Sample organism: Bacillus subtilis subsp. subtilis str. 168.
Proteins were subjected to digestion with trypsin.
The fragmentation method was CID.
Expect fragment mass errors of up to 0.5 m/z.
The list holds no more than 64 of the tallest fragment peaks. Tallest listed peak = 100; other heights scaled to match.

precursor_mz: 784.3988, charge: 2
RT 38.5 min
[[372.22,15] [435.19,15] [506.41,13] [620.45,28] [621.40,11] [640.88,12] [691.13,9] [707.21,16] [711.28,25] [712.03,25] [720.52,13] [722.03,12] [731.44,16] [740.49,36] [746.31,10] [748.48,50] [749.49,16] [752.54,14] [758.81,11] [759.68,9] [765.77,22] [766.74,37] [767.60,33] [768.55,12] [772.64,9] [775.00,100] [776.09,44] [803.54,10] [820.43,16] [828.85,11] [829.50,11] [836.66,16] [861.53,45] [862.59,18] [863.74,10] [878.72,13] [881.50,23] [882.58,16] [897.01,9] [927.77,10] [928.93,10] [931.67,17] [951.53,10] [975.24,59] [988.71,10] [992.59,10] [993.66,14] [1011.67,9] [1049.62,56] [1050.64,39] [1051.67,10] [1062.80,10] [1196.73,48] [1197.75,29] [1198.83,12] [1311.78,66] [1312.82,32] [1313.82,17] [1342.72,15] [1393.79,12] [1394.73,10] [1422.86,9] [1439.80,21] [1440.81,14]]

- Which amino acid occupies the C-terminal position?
  R, that is, arginine.

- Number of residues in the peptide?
  Residues: 13.

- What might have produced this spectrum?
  {"KQDFGMIQNAFIR": "very strong"}

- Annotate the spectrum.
  506.41 y4, 620.45 y5, 748.48 y6, 861.53 y7, 992.59 y8, 1049.62 y9, 1196.73 y10, 1311.78 y11, 1439.80 y12, 720.52 y12²⁺, 372.22 b3, 820.43 b7, 640.88 b11²⁺, 1393.79 b12, 731.44 y6-NH3, 803.54 b7-NH3, 775.00 prec-H2O²⁺, 621.40 y5 iso1, 749.49 y6 iso1, 862.59 y7 iso1, 1050.64 y9 iso1, 1197.75 y10 iso1, 1312.82 y11 iso1, 1394.73 b12 iso1, 1440.81 y12 iso1

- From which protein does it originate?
  Stress response protein SCP2 (yceC, P81100), residues 128 to 140.